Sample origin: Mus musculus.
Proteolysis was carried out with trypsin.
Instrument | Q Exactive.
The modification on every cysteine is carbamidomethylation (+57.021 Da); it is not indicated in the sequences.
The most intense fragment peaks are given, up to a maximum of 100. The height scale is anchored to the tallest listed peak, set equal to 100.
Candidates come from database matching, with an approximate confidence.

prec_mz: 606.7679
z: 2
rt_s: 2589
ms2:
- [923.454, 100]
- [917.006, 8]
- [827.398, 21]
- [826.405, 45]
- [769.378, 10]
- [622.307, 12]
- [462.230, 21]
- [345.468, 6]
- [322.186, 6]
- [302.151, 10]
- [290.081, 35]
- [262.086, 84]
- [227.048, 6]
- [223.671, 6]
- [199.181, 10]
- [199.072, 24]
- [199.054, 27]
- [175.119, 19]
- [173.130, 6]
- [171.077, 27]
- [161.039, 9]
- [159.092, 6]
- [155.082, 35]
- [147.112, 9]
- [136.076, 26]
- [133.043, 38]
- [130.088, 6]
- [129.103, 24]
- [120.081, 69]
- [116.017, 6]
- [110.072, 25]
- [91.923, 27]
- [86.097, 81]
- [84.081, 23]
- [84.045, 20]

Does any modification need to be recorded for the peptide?
None.

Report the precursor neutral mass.
With 1.00728 as the proton mass, (m/z − 1.00728) × 2 = 1211.521 Da.

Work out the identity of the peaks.
y1 +R at 175.119; y2 +F at 322.186; y4 +WN at 622.307; y5 +F at 769.378; y6 +G at 826.405; y7 +P at 923.454; y7++ at 462.230; b2 +CE at 290.081; a1 at 133.043; a2 at 262.086; internal-PG at 155.082; internal-PGF at 302.151; imm E-H2O at 84.045; imm F at 120.081; imm W at 159.092

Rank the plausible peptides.
CEPGFWNFR (prob. 99%)